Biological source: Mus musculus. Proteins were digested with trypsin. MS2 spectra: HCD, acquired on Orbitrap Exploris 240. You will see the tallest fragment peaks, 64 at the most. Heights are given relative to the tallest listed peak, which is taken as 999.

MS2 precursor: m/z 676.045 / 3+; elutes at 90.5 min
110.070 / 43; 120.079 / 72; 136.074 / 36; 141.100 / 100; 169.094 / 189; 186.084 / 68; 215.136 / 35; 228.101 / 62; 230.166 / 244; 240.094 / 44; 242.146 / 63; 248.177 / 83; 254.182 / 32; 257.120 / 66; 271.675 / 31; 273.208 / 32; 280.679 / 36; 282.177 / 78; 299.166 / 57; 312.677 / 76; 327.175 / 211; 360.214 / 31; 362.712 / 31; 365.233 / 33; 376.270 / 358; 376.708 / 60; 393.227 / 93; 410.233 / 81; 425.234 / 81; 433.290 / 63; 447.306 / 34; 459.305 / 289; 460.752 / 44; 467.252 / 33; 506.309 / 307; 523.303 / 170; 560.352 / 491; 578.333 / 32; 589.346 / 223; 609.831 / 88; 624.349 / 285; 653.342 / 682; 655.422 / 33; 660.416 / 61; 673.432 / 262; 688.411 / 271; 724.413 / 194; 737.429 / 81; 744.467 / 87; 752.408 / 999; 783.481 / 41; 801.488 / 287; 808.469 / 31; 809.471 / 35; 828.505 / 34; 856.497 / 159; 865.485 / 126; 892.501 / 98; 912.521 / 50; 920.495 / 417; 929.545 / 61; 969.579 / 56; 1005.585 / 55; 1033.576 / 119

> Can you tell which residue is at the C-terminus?
Lysine, symbol K.

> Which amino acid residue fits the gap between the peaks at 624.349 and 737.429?
That is a gap of 113.080, so it matches leucine or isoleucine (L/I) (residue mass 113.084).

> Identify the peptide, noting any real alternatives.
(+229.16)-YLM(+15.99)VPALQGALTM(+15.99)K(+229.16)
Posterior probability: 99%
Alternatives: none

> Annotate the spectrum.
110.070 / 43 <?>; 120.079 / 72 <?>; 136.074 / 36 <Imm-Y>; 141.100 / 100 <PA-CO internal>; 169.094 / 189 <PA internal>; 186.084 / 68 <QG internal>; 215.136 / 35 <LT internal>; 228.101 / 62 <?>; 230.166 / 244 <tag ion>; 240.094 / 44 <?>; 242.146 / 63 <LQ internal>; 248.177 / 83 <?>; 254.182 / 32 <?>; 257.120 / 66 <QGA internal>; 271.675 / 31 <?>; 273.208 / 32 <?>; 280.679 / 36 <y3-CH4SO^2+>; 282.177 / 78 <PAL internal>; 299.166 / 57 <LQG internal>; 312.677 / 76 <y3^2+>; 327.175 / 211 <?>; 360.214 / 31 <y4-H2O^2+>; 362.712 / 31 <?>; 365.233 / 33 <a1>; 376.270 / 358 <y1>; 376.708 / 60 <?>; 393.227 / 93 <b1>; 410.233 / 81 <PALQ internal>; 425.234 / 81 <?>; 433.290 / 63 <?>; 447.306 / 34 <?>; 459.305 / 289 <y2-CH4SO>; 460.752 / 44 <?>; 467.252 / 33 <PALQG internal>; 506.309 / 307 <b2>; 523.303 / 170 <y2>; 560.352 / 491 <y3-CH4SO>; 578.333 / 32 <?>; 589.346 / 223 <b3-CH4SO>; 609.831 / 88 <?>; 624.349 / 285 <y3>; 653.342 / 682 <b3>; 655.422 / 33 <?>; 660.416 / 61 <?>; 673.432 / 262 <y4-CH4SO>; 688.411 / 271 <b4-CH4SO>; 724.413 / 194 <a4>; 737.429 / 81 <y4>; 744.467 / 87 <y5-CH4SO>; 752.408 / 999 <b4>; 783.481 / 41 <?>; 801.488 / 287 <y6-CH4SO>; 808.469 / 31 <y5>; 809.471 / 35 <?>; 828.505 / 34 <?>; 856.497 / 159 <b6-CH4SO>; 865.485 / 126 <y6>; 892.501 / 98 <a6>; 912.521 / 50 <?>; 920.495 / 417 <b6>; 929.545 / 61 <y7-CH4SO>; 969.579 / 56 <b7-CH4SO>; 1005.585 / 55 <a7>; 1033.576 / 119 <b7>

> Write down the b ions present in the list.
b1, b2, b3, b4, b6 and b7.

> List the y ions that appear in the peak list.
y1, y2, y3, y4, y5 and y6.